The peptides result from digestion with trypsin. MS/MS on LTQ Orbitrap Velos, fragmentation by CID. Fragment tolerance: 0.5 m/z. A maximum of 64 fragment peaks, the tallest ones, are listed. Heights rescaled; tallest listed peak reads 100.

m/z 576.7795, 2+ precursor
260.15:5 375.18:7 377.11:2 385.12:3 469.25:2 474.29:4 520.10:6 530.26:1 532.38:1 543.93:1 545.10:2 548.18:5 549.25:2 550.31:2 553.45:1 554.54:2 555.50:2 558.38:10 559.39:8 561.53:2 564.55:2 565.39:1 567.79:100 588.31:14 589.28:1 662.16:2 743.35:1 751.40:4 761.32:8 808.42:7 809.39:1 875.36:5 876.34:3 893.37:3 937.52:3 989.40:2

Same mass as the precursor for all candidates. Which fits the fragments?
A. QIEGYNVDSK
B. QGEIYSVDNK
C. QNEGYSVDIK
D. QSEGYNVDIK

D. Matches among the b and y ions: 0 for A, 0 for B, 5 for C and 10 for D.

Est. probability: 99%
Fragment ions: y2 (260.15) | y3 (375.18) | b4-17 (385.12) | y4 (474.29) | b5-17 (548.18) | b5-17 13C (549.25) | prec-18(2+) (567.79) | y5 (588.31) | y5 13C (589.28) | b6-17 (662.16) | y6 (751.40) | b7-17 (761.32) | y7 (808.42) | y7 13C (809.39) | b8-18 (875.36) | b8 (893.37) | y8 (937.52) | b9-17 (989.40)